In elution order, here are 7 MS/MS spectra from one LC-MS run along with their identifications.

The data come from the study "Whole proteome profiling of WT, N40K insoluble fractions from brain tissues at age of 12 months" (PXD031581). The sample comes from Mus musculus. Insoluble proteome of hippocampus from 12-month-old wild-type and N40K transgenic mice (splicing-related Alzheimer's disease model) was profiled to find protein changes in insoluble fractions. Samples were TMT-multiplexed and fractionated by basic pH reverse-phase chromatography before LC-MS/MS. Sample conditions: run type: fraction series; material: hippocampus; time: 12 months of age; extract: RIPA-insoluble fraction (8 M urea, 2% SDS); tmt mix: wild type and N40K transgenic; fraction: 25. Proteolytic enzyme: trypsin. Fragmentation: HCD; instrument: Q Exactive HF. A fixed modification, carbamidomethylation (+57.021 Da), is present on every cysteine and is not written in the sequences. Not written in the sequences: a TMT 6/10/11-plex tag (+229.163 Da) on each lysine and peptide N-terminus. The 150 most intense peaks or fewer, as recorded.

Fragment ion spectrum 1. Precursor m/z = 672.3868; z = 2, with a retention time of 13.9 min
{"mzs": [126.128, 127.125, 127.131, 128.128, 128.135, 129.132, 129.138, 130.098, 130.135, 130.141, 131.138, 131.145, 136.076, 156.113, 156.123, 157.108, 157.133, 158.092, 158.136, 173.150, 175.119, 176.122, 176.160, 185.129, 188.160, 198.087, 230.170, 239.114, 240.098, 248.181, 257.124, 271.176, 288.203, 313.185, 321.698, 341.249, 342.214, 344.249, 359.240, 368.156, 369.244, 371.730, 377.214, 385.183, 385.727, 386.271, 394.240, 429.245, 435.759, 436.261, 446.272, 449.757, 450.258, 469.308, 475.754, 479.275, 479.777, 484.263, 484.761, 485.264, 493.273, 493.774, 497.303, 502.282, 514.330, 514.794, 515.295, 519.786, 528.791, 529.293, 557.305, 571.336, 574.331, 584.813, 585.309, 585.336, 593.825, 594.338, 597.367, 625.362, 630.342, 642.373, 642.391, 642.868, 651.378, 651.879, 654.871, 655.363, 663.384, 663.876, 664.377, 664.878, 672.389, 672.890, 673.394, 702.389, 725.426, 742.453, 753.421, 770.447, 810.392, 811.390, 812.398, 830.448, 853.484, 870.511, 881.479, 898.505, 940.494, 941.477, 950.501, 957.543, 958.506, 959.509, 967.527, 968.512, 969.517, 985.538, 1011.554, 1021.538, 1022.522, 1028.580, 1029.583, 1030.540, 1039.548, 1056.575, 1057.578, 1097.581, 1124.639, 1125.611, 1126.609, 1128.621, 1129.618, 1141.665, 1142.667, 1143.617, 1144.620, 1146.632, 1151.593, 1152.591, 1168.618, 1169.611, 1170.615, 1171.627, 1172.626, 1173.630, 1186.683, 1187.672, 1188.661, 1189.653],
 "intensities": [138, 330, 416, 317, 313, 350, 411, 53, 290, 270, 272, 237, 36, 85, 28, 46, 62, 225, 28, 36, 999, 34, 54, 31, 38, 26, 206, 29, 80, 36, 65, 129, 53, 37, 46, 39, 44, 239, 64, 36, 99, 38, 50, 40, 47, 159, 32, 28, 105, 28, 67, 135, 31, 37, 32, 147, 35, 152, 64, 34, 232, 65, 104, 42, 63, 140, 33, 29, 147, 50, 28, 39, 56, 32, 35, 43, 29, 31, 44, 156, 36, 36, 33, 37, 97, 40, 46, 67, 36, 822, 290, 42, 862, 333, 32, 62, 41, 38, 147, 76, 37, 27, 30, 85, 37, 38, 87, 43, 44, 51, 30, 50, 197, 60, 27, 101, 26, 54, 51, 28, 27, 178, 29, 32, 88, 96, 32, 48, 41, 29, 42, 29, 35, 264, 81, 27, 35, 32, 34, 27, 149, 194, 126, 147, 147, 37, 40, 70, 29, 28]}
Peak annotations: 126.128 [tag reporter], 127.125 [tag reporter], 127.131 [tag reporter], 128.128 [tag reporter], 128.135 [tag reporter], 129.132 [tag reporter], 129.138 [tag reporter], 130.135 [tag reporter], 130.141 [tag reporter], 131.138 [tag reporter], 131.145 [tag reporter], 157.108 [y1-H2O], 157.133 [int AL-CO], 158.092 [y1-NH3], 175.119 [y1], 176.122 [y1 13C], 185.129 [int AL], 230.170 [cleaved tag], 257.124 [int QQ], 271.176 [y2-NH3], 288.203 [y2], 342.214 [y3-NH3], 359.240 [y3], 377.214 [b4-NH3^2], 385.183 [int QQQ], 385.727 [b4^2], 386.271 [b1], 429.245 [y4-NH3], 446.272 [y4], 449.757 [b5^2], 450.258 [b5^2 13C], 484.263 [b6-H2O^2], 484.761 [b6-H2O^2 13C], 485.264 [b6-H2O^2 13C2], 493.273 [b6^2], 493.774 [b6^2 13C], 497.303 [b2-NH3], 514.330 [b2], 519.786 [b7-H2O^2], 528.791 [b7^2], 529.293 [b7^2 13C], 557.305 [y5-NH3], 574.331 [y5], 585.336 [b8^2], 625.362 [b3-NH3], 642.391 [b3], 663.384 [precursor-H2O^2], 663.876 [precursor-NH3^2], 664.377 [precursor-NH3^2 13C], 664.878 [precursor-NH3^2 13C2], 672.389 [precursor^2], 672.890 [precursor^2 13C], 673.394 [precursor^2 13C2], 702.389 [y6], 742.453 [a4], 753.421 [b4-NH3], 770.447 [b4], 830.448 [y7], 870.511 [a5], 881.479 [b5-NH3], 898.505 [b5], 940.494 [y8-H2O], 941.477 [y8-NH3], 957.543 [a6], 958.506 [y8], 959.509 [y8 13C], 967.527 [b6-H2O], 968.512 [b6-NH3], 969.517 [b6-NH3 13C], 985.538 [b6], 1028.580 [a7], 1029.583 [a7 13C], 1039.548 [b7-NH3], 1056.575 [b7], 1057.578 [b7 13C]
Sequence: RQQQQSALR (0.99)
Monoisotopic mass: 1342.7632 Da

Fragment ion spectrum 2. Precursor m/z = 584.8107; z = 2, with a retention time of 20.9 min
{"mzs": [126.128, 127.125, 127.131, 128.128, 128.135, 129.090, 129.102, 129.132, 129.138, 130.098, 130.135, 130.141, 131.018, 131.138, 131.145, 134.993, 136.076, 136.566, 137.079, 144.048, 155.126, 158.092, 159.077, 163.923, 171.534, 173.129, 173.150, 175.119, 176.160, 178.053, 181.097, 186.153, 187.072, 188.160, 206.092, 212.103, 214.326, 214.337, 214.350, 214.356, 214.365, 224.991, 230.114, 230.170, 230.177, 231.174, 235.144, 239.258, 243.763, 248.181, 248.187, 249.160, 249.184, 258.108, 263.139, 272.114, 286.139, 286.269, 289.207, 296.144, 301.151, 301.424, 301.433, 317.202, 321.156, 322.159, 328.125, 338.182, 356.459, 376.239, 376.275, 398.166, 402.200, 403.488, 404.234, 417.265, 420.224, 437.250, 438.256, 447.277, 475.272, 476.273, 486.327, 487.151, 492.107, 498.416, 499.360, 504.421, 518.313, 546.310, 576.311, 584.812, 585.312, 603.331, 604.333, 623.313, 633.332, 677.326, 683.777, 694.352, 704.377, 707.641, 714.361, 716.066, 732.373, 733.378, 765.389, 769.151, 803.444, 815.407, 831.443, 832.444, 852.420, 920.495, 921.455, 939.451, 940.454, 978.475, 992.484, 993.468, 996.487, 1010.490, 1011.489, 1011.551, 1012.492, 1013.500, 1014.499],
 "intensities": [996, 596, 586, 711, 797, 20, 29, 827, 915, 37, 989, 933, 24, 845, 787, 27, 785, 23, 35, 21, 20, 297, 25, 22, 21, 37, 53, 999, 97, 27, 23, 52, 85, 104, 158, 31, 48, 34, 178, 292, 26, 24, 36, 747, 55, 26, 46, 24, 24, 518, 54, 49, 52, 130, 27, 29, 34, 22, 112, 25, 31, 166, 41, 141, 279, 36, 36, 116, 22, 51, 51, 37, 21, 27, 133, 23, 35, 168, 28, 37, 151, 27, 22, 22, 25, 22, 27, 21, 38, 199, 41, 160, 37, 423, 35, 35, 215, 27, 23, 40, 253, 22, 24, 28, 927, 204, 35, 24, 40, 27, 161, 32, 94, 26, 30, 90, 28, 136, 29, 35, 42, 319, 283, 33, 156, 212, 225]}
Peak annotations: 126.128 [tag reporter], 127.125 [tag reporter], 127.131 [tag reporter], 128.128 [tag reporter], 128.135 [tag reporter], 129.132 [tag reporter], 129.138 [tag reporter], 130.135 [tag reporter], 130.141 [tag reporter], 131.138 [tag reporter], 131.145 [tag reporter], 136.076 [immonium Y], 137.079 [immonium Y 13C], 158.092 [y1-NH3], 159.077 [int SA], 175.119 [y1], 187.072 [int GE], 212.103 [int SAA-H2O], 230.114 [int SAA], 230.170 [cleaved tag], 231.174 [cleaved tag 13C], 235.144 [int VY-CO], 258.108 [int AGE], 263.139 [int VY], 286.139 [int GEV], 289.207 [a1], 317.202 [b1], 321.156 [y2-NH3], 322.159 [y2-NH3 13C], 338.182 [y2], 376.239 [a2], 404.234 [b2], 420.224 [y3-NH3], 437.250 [y3], 438.256 [y3 13C], 447.277 [a3], 475.272 [b3], 476.273 [b3 13C], 518.313 [a4], 546.310 [b4], 584.812 [precursor^2], 585.312 [precursor^2 13C], 603.331 [b5], 604.333 [b5 13C], 623.313 [y5], 677.326 [y6-NH3], 694.352 [y6], 704.377 [a6], 714.361 [b6-H2O], 732.373 [b6], 733.378 [b6 13C], 765.389 [y7], 803.444 [a7], 831.443 [b7], 832.444 [b7 13C], 852.420 [y8]
Sequence: SSAAGEVYR (0.99)
Monoisotopic mass: 1167.6087 Da

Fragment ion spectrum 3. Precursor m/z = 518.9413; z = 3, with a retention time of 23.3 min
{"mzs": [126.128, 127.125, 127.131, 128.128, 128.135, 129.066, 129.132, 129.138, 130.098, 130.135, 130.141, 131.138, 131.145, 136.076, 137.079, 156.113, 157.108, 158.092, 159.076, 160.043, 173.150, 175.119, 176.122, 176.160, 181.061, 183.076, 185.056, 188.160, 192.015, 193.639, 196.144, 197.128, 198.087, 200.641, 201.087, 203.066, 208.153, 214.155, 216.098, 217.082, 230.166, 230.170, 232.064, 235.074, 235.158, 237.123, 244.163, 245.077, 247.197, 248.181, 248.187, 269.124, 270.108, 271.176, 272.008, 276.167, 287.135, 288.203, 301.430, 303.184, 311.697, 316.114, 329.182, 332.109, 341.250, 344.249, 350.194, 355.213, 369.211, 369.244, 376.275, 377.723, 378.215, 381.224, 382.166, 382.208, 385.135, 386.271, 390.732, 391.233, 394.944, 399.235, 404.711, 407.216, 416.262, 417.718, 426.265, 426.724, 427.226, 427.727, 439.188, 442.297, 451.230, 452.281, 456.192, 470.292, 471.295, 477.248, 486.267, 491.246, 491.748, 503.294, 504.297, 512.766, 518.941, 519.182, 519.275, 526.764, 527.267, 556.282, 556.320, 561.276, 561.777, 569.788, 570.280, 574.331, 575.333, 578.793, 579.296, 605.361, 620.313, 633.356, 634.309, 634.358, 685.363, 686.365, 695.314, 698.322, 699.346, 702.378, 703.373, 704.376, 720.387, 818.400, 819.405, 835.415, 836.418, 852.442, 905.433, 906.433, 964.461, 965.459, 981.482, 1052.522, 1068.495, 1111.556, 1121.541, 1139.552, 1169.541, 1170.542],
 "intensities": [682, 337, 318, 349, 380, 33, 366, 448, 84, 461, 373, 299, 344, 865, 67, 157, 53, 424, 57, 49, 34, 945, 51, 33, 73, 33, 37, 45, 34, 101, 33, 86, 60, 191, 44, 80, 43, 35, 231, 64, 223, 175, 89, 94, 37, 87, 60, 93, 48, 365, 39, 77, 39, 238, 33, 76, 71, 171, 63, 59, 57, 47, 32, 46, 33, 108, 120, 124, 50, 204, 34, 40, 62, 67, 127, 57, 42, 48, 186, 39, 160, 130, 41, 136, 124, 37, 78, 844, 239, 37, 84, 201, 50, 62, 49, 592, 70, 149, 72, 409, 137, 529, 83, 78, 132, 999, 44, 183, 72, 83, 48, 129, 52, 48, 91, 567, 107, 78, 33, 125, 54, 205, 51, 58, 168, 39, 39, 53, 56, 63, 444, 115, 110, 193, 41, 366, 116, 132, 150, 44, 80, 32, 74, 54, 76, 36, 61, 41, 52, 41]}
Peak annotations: 126.128 [tag reporter], 127.125 [tag reporter], 127.131 [tag reporter], 128.128 [tag reporter], 128.135 [tag reporter], 129.132 [tag reporter], 129.138 [tag reporter], 130.135 [tag reporter], 130.141 [tag reporter], 131.138 [tag reporter], 131.145 [tag reporter], 136.076 [immonium Y], 137.079 [immonium Y 13C], 157.108 [y1-H2O], 158.092 [y1-NH3], 159.076 [int AS], 175.119 [y1], 176.122 [y1 13C], 183.076 [int EA-H2O], 185.056 [int SD-H2O], 193.639 [b1^2], 198.087 [int SQ-H2O], 201.087 [int EA], 203.066 [int SD], 216.098 [int SQ], 217.082 [int DE-CO], 230.170 [cleaved tag], 235.158 [b2-H2O^2], 244.163 [b2^2], 245.077 [int DE], 269.124 [int ASQ-H2O], 271.176 [y2-NH3], 287.135 [int ASQ], 288.203 [y2], 316.114 [int DEA], 329.182 [int SQL], 332.109 [int SDE], 369.211 [b4^2], 386.271 [b1], 399.235 [y3-NH3], 416.262 [y3], 417.718 [b5-H2O^2], 426.724 [b5^2], 427.226 [b5^2 13C], 427.727 [b5^2 13C2], 470.292 [b2-NH3], 471.295 [b2-NH3 13C], 486.267 [y4-NH3], 491.246 [b6^2], 491.748 [b6^2 13C], 503.294 [y4], 504.297 [y4 13C], 518.941 [precursor^3], 519.275 [precursor^3 13C], 526.764 [b7^2], 527.267 [b7^2 13C], 556.320 [y5-H2O], 561.276 [b8-H2O^2], 561.777 [b8-H2O^2 13C], 570.280 [b8^2], 574.331 [y5], 575.333 [y5 13C], 633.356 [b3-NH3], 634.309 [b9^2], 634.358 [b3-NH3 13C], 685.363 [y6-H2O], 686.365 [y6-H2O 13C], 703.373 [y6], 704.376 [y6 13C], 720.387 [b4-NH3], 818.400 [y7], 819.405 [y7 13C], 835.415 [b5-NH3], 836.418 [b5-NH3 13C], 852.442 [b5], 905.433 [y8], 906.433 [y8 13C], 964.461 [b6-NH3], 965.459 [b6-NH3 13C], 981.482 [b6], 1052.522 [b7], 1068.495 [y9], 1111.556 [a8], 1121.541 [b8-H2O], 1139.552 [b8], 1169.541 [y10], 1170.542 [y10 13C]
Sequence: RTYSDEASQLR (0.99)
Monoisotopic mass: 1553.8001 Da

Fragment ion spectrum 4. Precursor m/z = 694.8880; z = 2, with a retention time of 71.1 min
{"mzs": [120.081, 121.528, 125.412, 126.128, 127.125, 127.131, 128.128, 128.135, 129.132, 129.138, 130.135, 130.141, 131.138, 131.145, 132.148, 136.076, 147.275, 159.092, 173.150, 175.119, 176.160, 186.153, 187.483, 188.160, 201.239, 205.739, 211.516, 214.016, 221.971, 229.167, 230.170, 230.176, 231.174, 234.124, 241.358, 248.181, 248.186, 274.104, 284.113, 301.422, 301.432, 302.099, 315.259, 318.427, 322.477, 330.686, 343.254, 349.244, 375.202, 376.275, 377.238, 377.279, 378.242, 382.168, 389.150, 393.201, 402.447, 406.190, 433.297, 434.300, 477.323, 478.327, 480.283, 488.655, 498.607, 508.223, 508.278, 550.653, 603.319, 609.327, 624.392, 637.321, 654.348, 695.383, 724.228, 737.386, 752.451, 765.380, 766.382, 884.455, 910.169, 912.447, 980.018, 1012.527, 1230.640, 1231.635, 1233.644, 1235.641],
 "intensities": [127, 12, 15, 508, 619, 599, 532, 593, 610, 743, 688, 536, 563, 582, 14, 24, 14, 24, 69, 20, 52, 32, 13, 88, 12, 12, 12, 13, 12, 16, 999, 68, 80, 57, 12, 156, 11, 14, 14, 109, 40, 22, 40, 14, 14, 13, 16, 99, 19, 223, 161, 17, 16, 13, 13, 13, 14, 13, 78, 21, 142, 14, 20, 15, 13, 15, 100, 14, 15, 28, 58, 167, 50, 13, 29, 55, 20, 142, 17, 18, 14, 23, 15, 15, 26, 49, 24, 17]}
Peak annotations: 120.081 [immonium F], 126.128 [tag reporter], 127.125 [tag reporter], 127.131 [tag reporter], 128.128 [tag reporter], 128.135 [tag reporter], 129.132 [tag reporter], 129.138 [tag reporter], 130.135 [tag reporter], 130.141 [tag reporter], 131.138 [tag reporter], 131.145 [tag reporter], 132.148 [tag reporter 13C], 230.170 [cleaved tag], 231.174 [cleaved tag 13C], 349.244 [a1], 376.275 [y1], 377.238 [b1], 377.279 [y1 13C], 378.242 [b1 13C], 389.150 [int MEQ], 477.323 [y2], 478.327 [y2 13C], 480.283 [a2], 508.278 [b2], 609.327 [a3], 624.392 [y3], 637.321 [b3], 737.386 [a4], 752.451 [y4], 765.380 [b4], 766.382 [b4 13C], 884.455 [a5], 912.447 [b5], 1012.527 [y6]
Sequence: FMEQFTK (0.99)
Monoisotopic mass: 1387.7576 Da

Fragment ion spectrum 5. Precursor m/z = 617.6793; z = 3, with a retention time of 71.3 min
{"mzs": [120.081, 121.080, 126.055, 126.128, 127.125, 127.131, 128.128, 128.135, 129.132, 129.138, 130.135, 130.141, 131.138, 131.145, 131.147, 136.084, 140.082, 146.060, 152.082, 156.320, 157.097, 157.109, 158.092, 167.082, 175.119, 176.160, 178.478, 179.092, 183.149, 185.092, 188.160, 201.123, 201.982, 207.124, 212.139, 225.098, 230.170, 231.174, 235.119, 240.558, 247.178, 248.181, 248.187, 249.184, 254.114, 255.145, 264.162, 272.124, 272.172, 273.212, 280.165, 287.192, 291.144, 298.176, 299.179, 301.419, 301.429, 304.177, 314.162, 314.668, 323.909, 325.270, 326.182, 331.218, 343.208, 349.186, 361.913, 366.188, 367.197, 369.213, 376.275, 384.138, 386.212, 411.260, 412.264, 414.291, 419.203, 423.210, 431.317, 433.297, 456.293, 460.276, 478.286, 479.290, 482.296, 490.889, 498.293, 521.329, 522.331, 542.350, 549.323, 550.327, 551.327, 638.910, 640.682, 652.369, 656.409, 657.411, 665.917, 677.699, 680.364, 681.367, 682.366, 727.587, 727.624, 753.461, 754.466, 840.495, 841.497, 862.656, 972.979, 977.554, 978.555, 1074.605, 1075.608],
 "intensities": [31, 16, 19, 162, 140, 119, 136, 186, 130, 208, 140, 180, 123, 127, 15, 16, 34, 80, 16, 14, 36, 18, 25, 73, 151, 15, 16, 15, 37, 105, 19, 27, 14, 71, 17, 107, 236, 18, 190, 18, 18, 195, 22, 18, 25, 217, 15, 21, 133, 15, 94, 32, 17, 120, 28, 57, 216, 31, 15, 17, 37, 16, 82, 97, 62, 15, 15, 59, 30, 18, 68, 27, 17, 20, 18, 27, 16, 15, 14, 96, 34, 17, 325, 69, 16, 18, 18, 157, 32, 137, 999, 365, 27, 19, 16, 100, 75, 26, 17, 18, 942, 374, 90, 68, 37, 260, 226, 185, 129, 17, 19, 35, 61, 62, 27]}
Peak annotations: 120.081 [immonium F], 126.128 [tag reporter], 127.125 [tag reporter], 127.131 [tag reporter], 128.128 [tag reporter], 128.135 [tag reporter], 129.132 [tag reporter], 129.138 [tag reporter], 130.135 [tag reporter], 130.141 [tag reporter], 131.138 [tag reporter], 131.145 [tag reporter], 131.147 [tag reporter], 157.097 [int SP-CO], 157.109 [y1-H2O], 158.092 [y1-NH3], 167.082 [int SP-H2O], 175.119 [y1], 185.092 [int SP], 201.123 [int SL], 207.124 [int PH-CO], 225.098 [int HS], 230.170 [cleaved tag], 231.174 [cleaved tag 13C], 235.119 [int PH], 254.114 [int SPS-H2O], 255.145 [y2-NH3], 272.124 [int SPS], 272.172 [y2], 280.165 [int PSL-H2O], 298.176 [int PSL], 299.179 [int PSL 13C], 326.182 [y3-NH3], 331.218 [b1], 343.208 [y3], 411.260 [int PSLI], 419.203 [int PPHS], 456.293 [y4], 460.276 [b2-H2O], 478.286 [b2], 479.290 [b2 13C], 482.296 [int PSLIA], 521.329 [a3], 522.331 [a3 13C], 549.323 [b3], 550.327 [b3 13C], 551.327 [b3 13C2], 652.369 [a4], 656.409 [y6], 657.411 [y6 13C], 680.364 [b4], 681.367 [b4 13C], 682.366 [b4 13C2], 753.461 [y7], 754.466 [y7 13C], 840.495 [y8], 841.497 [y8 13C], 977.554 [y9], 1074.605 [y10], 1075.608 [y10 13C]
Sequence: TFAMPPHSPSLIAPR (0.99)
Monoisotopic mass: 1850.0076 Da

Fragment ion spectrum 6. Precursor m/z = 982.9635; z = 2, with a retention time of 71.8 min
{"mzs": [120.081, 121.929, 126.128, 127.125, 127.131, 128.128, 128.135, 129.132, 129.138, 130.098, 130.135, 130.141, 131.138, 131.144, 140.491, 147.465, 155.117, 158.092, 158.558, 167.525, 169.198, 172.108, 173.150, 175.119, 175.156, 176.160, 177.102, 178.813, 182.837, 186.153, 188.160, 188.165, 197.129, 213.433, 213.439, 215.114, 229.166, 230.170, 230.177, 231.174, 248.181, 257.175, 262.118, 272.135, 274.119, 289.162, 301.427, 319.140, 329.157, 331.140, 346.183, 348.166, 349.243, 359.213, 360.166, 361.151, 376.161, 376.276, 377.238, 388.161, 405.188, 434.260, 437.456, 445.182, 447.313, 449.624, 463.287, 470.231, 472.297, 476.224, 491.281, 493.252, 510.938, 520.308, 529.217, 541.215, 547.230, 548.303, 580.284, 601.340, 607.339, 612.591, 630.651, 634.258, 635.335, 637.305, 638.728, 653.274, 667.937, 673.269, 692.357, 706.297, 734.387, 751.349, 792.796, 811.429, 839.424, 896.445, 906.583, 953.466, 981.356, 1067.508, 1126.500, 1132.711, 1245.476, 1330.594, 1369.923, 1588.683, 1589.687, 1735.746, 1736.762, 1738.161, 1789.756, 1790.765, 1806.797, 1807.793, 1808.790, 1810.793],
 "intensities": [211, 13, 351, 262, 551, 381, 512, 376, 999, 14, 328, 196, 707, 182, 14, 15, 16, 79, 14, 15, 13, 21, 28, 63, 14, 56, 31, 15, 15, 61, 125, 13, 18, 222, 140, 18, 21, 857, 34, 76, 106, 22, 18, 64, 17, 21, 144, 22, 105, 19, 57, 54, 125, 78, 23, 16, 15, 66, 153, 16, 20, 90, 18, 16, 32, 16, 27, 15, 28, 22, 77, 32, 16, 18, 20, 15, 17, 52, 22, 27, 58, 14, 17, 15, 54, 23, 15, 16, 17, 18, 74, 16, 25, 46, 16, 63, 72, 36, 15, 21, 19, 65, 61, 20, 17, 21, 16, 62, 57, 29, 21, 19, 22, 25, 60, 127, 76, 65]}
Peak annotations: 120.081 [immonium F], 126.128 [tag reporter], 127.125 [tag reporter], 127.131 [tag reporter], 128.128 [tag reporter], 128.135 [tag reporter], 129.132 [tag reporter], 129.138 [tag reporter], 130.135 [tag reporter], 130.141 [tag reporter], 131.138 [tag reporter], 131.144 [tag reporter], 158.092 [y1-NH3], 175.119 [y1], 215.114 [y2-NH3], 230.170 [cleaved tag], 231.174 [cleaved tag 13C], 262.118 [int GFG], 272.135 [y3-NH3], 289.162 [y3], 319.140 [int GFGG], 329.157 [y4-NH3], 346.183 [y4], 349.243 [a1], 377.238 [b1], 434.260 [b2], 463.287 [a3], 476.224 [y5-NH3], 491.281 [b3], 493.252 [y5], 520.308 [a4], 548.303 [b4], 580.284 [y6], 607.339 [a5], 635.335 [b5], 637.305 [y7], 692.357 [b6], 751.349 [y9], 811.429 [a7], 839.424 [b7], 896.445 [b8], 953.466 [b9], 1067.508 [b11], 1126.500 [y14], 1330.594 [y16], 1588.683 [y20], 1589.687 [y20 13C]
Sequence: FGGGSGFGGGGFGGGSFGGGR (0.99)
Monoisotopic mass: 1963.9128 Da

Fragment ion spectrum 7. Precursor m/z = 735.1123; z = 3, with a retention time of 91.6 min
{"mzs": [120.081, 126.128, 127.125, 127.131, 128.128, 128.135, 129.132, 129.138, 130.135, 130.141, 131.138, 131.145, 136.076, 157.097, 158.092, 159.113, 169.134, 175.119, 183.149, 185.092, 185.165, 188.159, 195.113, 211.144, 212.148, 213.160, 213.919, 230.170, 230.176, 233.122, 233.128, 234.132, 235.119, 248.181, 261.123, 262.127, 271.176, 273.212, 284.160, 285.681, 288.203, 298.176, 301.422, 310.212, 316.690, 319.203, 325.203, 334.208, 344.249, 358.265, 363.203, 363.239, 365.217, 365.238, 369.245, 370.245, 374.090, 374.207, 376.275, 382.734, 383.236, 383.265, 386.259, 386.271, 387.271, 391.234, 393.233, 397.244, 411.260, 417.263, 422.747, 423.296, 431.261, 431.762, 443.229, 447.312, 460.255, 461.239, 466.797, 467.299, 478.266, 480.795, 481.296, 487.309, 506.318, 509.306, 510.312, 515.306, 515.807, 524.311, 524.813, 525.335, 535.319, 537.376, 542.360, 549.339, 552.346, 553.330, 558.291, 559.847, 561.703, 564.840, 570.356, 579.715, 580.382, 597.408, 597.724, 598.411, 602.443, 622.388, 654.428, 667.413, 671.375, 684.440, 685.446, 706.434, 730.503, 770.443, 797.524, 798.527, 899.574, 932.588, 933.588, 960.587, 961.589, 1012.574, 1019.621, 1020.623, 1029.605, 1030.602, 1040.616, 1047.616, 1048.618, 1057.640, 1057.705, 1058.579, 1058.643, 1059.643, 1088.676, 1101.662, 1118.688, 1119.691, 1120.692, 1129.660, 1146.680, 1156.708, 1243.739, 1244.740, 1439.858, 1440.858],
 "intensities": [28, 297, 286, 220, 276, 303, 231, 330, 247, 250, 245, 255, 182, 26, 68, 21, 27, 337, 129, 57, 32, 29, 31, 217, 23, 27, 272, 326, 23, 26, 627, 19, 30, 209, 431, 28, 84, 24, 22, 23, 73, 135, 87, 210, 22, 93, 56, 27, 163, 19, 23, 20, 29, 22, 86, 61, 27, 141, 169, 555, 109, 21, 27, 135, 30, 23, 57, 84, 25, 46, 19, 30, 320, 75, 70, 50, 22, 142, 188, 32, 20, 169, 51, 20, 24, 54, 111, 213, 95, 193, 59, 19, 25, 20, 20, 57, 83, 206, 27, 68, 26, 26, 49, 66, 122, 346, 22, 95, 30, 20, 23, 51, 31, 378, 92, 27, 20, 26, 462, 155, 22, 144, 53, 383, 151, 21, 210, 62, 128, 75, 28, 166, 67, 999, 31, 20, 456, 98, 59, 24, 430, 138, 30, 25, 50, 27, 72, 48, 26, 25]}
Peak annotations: 126.128 [tag reporter], 127.125 [tag reporter], 127.131 [tag reporter], 128.128 [tag reporter], 128.135 [tag reporter], 129.132 [tag reporter], 129.138 [tag reporter], 130.135 [tag reporter], 130.141 [tag reporter], 131.138 [tag reporter], 131.145 [tag reporter], 136.076 [immonium Y], 157.097 [int PS-CO], 158.092 [y1-NH3], 175.119 [y1], 183.149 [int PL-CO], 185.092 [int PS], 185.165 [int LV-CO], 195.113 [int PP], 211.144 [int PL], 212.148 [int PL 13C], 213.160 [int LV], 230.170 [cleaved tag], 233.128 [int PY-CO], 234.132 [int PY-CO 13C], 261.123 [int PY], 262.127 [int PY 13C], 271.176 [y2-NH3], 284.160 [int PVS], 285.681 [b3^2], 288.203 [y2], 298.176 [int LSP], 310.212 [int PLV], 325.203 [b4-H2O^2], 334.208 [b4^2], 374.207 [int PYL], 382.734 [b5^2], 383.236 [b5^2 13C], 386.271 [b1], 387.271 [b1 13C], 391.234 [int PPPV], 397.244 [int SPLV], 411.260 [int LSPL], 422.747 [b6-NH3^2], 423.296 [int PLVL], 431.261 [b6^2], 431.762 [b6^2 13C], 461.239 [int PYLS], 478.266 [int PPPVS], 480.795 [b7^2], 481.296 [b7^2 13C], 515.306 [b8-H2O^2], 515.807 [b8-H2O^2 13C], 524.311 [b8^2], 524.813 [b8^2 13C], 542.360 [a3], 552.346 [b3-H2O], 553.330 [b3-NH3], 558.291 [int PYLSP], 564.840 [b9-H2O^2], 570.356 [b3], 580.382 [y5-NH3], 597.408 [y5], 598.411 [y5 13C], 667.413 [b4], 671.375 [int PYLSPL], 684.440 [y6], 685.446 [y6 13C], 797.524 [y7], 798.527 [y7 13C], 932.588 [a7], 933.588 [a7 13C], 960.587 [b7], 961.589 [b7 13C], 1019.621 [a8], 1020.623 [a8 13C], 1029.605 [b8-H2O], 1030.602 [b8-H2O 13C], 1040.616 [y9-NH3], 1047.616 [b8], 1048.618 [b8 13C], 1057.640 [y9], 1058.643 [y9 13C], 1059.643 [y9 13C2], 1118.688 [a9], 1119.691 [a9 13C], 1120.692 [a9 13C2], 1129.660 [b9-NH3], 1146.680 [b9], 1156.708 [y10], 1243.739 [b10], 1244.740 [b10 13C], 1439.858 [y13], 1440.858 [y13 13C]
Sequence: RPSPPPVSVPYLSPLVLR (0.99)
Monoisotopic mass: 2202.3091 Da